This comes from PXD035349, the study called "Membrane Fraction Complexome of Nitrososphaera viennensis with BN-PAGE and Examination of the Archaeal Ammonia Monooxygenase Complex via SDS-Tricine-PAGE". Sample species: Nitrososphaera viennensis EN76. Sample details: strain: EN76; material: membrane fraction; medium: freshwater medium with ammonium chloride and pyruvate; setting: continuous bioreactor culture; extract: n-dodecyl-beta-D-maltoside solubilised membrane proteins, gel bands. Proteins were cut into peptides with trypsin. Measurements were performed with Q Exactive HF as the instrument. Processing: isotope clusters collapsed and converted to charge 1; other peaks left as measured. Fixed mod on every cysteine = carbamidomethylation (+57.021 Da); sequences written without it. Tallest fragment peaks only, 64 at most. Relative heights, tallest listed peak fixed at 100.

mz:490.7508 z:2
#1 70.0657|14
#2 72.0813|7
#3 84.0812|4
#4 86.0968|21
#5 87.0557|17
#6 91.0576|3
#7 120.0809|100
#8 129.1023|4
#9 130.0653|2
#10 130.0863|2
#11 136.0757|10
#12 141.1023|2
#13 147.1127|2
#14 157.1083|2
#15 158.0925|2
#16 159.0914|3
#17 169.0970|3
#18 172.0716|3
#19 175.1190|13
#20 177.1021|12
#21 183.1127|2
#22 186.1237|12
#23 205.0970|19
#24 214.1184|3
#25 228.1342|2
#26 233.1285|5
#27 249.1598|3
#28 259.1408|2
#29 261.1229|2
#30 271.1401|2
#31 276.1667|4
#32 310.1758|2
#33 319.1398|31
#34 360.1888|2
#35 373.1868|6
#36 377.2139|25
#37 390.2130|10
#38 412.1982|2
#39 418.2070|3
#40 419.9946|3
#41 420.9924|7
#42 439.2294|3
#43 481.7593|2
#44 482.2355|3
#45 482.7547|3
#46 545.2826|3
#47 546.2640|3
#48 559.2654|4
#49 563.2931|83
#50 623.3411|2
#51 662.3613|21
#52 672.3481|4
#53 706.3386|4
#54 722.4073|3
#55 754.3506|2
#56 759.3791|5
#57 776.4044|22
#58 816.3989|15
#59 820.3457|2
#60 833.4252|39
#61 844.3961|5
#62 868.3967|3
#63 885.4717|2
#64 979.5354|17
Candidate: FGNVWTTR [very strong, 99%]
Monoisotopic mass: 979.4876 Da
Explained intensity: 75%
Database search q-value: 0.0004
Residues the ladder does not order: none
Assignments:
| m/z | ion |
|---|---|
| 175.1190 | y1 |
| 276.1667 | y2 |
| 377.2139 | y3 |
| 563.2931 | y4 |
| 662.3613 | y5 |
| 776.4044 | y6 |
| 833.4252 | y7 |
| 205.0970 | b2 |
| 319.1398 | b3 |
| 418.2070 | b4 |
| 157.1083 | y1-H2O |
| 158.0925 | y1-NH3 |
| 259.1408 | y2-NH3 |
| 360.1888 | y3-NH3 |
| 545.2826 | y4-H2O |
| 546.2640 | y4-NH3 |
| 759.3791 | y6-NH3 |
| 816.3989 | y7-NH3 |
| 177.1021 | a2 |
| 390.2130 | a4 |
| 482.2355 | p-NH3++ |
| 172.0716 | internal GN |
| 186.1237 | internal NV-CO |
| 214.1184 | internal NV |
| 271.1401 | internal GNV |
| 72.0813 | V immonium |
| 87.0557 | N immonium |
| 120.0809 | F immonium |
| 159.0914 | W immonium |